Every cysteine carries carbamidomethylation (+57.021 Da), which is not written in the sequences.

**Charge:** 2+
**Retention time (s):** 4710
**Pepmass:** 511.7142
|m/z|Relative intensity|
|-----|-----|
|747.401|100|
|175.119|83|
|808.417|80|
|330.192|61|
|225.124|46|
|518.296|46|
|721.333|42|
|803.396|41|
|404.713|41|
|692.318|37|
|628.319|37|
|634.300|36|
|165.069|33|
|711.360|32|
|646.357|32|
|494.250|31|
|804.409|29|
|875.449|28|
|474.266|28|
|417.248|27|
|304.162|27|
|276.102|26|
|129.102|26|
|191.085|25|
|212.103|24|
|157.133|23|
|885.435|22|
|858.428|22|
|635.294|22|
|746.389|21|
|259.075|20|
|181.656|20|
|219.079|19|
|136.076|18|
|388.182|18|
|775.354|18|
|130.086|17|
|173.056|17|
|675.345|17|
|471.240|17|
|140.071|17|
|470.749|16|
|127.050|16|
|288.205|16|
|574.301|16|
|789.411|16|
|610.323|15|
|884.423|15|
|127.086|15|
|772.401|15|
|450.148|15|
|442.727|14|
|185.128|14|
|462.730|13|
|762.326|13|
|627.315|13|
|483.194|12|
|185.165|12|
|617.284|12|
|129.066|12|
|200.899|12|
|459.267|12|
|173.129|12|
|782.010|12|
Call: GDESCGELR [very strong, 99%]
Modified residues: only the fixed ones | Calculated mass: 1021.4135 Da | Share of listed intensity explained: 16% | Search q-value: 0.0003 | Protein's organism: Mycobacterium tuberculosis | Order not fixed by the main ion series: none
Marked peaks: 173.06 -> b2; 175.12 -> y1; 288.21 -> y2; 417.25 -> y3; 474.27 -> y4; 483.19 -> y8²⁺; 634.30 -> y5; 721.33 -> y6

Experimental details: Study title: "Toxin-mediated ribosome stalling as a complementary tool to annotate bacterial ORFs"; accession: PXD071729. Taxonomy: Mycobacterium tuberculosis H37Rv. Enzyme used for proteolysis: trypsin. The spectra were recorded on Orbitrap Eclipse.